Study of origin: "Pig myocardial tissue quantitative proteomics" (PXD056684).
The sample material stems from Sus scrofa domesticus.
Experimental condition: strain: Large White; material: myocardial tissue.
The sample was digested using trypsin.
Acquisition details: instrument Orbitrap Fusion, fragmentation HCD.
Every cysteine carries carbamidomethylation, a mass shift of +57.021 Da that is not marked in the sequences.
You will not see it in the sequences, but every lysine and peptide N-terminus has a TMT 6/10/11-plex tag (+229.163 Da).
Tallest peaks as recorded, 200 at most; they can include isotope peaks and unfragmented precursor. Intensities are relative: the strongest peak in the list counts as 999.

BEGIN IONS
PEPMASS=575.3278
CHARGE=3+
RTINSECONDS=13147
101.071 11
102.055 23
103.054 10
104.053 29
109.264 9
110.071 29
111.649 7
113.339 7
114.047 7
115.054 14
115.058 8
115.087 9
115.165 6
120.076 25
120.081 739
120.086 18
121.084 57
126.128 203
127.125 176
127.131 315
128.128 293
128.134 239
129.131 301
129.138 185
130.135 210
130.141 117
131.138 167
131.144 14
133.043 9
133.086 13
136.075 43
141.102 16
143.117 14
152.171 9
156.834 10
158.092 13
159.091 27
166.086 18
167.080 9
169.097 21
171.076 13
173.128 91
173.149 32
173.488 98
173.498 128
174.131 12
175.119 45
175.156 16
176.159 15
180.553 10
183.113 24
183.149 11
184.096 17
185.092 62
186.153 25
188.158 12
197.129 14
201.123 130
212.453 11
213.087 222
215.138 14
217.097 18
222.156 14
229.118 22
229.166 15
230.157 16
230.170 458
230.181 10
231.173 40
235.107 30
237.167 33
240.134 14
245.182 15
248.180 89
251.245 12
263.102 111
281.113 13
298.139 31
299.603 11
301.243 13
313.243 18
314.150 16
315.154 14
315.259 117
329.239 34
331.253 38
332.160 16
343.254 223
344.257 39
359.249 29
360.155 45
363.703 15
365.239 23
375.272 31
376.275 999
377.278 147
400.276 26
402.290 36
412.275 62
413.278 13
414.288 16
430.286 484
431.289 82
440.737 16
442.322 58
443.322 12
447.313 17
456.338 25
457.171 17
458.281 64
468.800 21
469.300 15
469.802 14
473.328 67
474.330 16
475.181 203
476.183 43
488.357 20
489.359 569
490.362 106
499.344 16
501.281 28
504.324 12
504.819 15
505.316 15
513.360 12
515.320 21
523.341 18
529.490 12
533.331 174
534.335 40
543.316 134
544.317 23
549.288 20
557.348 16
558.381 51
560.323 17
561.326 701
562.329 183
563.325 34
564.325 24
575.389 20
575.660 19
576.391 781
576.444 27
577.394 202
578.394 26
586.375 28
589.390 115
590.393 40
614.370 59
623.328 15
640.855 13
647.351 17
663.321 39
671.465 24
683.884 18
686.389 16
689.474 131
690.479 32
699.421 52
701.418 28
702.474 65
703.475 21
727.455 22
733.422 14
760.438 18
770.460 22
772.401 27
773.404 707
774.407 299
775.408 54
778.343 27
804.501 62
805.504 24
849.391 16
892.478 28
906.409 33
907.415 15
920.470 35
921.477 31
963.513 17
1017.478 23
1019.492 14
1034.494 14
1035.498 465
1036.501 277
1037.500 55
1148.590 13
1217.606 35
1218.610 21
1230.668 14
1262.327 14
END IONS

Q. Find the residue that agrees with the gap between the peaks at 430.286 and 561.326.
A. Spacing 131.040 -> methionine (M), residue mass 131.040.

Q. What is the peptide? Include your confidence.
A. ISMPDFDLSLK 99%

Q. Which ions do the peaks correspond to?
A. 376.275 (y1), 489.359 (y2), 245.182 (y2(2+)), 689.474 (y4), 804.501 (y5), 343.254 (b1), 430.286 (b2), 561.326 (b3), 773.404 (b5), 920.470 (b6), 1035.498 (b7), 1148.590 (b8), 359.249 (y1-NH3), 558.381 (y3-H2O), 671.465 (y4-H2O), 412.275 (b2-H2O), 543.316 (b3-H2O), 1217.606 (b9-H2O), 315.259 (a1), 402.290 (a2), 533.331 (a3), 892.478 (a6), 173.128 (int LS-CO), 183.113 (int LS-H2O), 185.092 (int PD-CO), 201.123 (int LS), 213.087 (int PD), 229.118 (int DL), 235.107 (int DF-CO), 263.102 (int DF), 360.155 (int PDF), 475.181 (int PDFD), 104.053 (Imm-M), 120.081 (Imm-F), 230.170 (intact tag), 126.128 (reporter), 127.125 (reporter), 127.131 (reporter), 128.128 (reporter), 128.134 (reporter), 129.131 (reporter), 129.138 (reporter), 130.135 (reporter), 130.141 (reporter), 131.138 (reporter), 131.144 (reporter), 121.084 (Imm-F M+1), 231.173 (intact tag M+1), 344.257 (b1 M+1), 377.278 (y1 M+1), 413.278 (b2-H2O M+1), 431.289 (b2 M+1), 476.183 (int PDFD M+1), 490.362 (y2 M+1), 534.335 (a3 M+1), 544.317 (b3-H2O M+1), 562.329 (b3 M+1), 690.479 (y4 M+1), 774.407 (b5 M+1), 775.408 (b5 M+2), 805.504 (y5 M+1), 921.477 (b6 M+1), 1036.501 (b7 M+1), 1037.500 (b7 M+2), 1218.610 (b9-H2O M+1)

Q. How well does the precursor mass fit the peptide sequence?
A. That is an error of -0.9 ppm, since the calculated m/z is 575.3283.

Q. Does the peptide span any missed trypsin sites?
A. Zero missed sites.

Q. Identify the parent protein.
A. AHNAK nucleoprotein (AHNAK, A0ABB5UP96), residues 4441 to 4451; it is shared, with other genes numbering 12.